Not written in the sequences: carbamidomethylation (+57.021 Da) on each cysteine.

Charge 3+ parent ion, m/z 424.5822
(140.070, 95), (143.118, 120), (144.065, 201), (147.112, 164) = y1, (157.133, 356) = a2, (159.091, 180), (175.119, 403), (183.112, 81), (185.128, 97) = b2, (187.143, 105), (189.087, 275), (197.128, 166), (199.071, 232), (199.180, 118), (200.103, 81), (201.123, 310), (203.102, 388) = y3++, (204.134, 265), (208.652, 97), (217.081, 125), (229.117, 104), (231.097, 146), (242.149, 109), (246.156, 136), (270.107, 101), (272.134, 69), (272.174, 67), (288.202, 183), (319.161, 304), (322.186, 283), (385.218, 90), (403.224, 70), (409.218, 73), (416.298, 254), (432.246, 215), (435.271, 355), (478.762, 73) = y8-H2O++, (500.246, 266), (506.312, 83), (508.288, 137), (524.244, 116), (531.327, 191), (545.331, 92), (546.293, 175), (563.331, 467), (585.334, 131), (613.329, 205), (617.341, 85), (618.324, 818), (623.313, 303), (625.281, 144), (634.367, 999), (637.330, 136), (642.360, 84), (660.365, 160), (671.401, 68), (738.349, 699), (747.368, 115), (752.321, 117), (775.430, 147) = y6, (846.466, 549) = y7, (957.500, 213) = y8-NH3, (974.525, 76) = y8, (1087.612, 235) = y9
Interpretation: AILQATLREEK, probability 0.99
Modified residues: none
Elemental formula: C55H98N16O18
Theoretical neutral mass: 1270.7245 Da
Bonds covered: 6 of 10
Protein: Aminoacyl tRNA synthase complex-interacting multifunctional protein 1 (AIMP1, Q12904)
Protein positions: 36-46
Protein's organism: Homo sapiens
Order not fixed by the main ion series: A1-I2, T6-R8

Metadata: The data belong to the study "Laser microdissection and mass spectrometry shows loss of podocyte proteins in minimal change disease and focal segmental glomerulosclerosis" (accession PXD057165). Sample: Homo sapiens. Conditions of this sample: material: kidney glomeruli (laser-microdissected, FFPE biopsy); clinical group: membranous nephropathy. Protease for the digest: trypsin. Instrument: Q Exactive.